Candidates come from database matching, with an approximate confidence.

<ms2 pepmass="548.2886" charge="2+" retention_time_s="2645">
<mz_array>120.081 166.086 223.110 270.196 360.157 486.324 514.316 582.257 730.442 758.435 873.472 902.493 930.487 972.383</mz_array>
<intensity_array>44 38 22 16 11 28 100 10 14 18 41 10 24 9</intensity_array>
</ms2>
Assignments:
y_1 +F 166.09
y_2 +G 223.11
y_5 +PFD 582.26
b_2 +RI 270.20
b_4 +PF 514.32
b_6 +PF 758.44
b_7 +D 873.47
b_8 +G 930.49
a_4 486.32
a_6 730.44
a_8 902.49
int PFD 360.16
imm F 120.08
Ranked matches:
1) RIPFPFDGF (prob. 0.99)
Modified residues: none
Formula: C55H74N12O12
Calculated monoisotopic mass: 1094.5549 Da
Error: +7.1 ppm
Matched intensity: 98%
Cleavages seen: 5 of 8
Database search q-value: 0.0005
Source protein: Uncharacterized protein (SAMN02745219_03191, A0A1M6LMI8)
Precursor neutral mass: 1094.563 Da
Peptide ends: one end was not made by the enzyme

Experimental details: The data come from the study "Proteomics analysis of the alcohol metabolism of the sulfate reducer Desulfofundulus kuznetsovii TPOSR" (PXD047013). The sample is from Desulfofundulus sp. TPOSR. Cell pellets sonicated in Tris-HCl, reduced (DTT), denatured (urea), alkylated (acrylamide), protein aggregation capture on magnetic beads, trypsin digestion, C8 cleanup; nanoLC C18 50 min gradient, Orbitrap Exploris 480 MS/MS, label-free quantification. Experimental condition: strain: TPOSR (DSM 110707); genome: GCF_011393055.1; material: cells; treatment: methanol (20 mM) as electron donor; time: mid-exponential phase. The proteins underwent trypsin digestion. The instrument in this experiment was Orbitrap Exploris 480; ions were fragmented by HCD.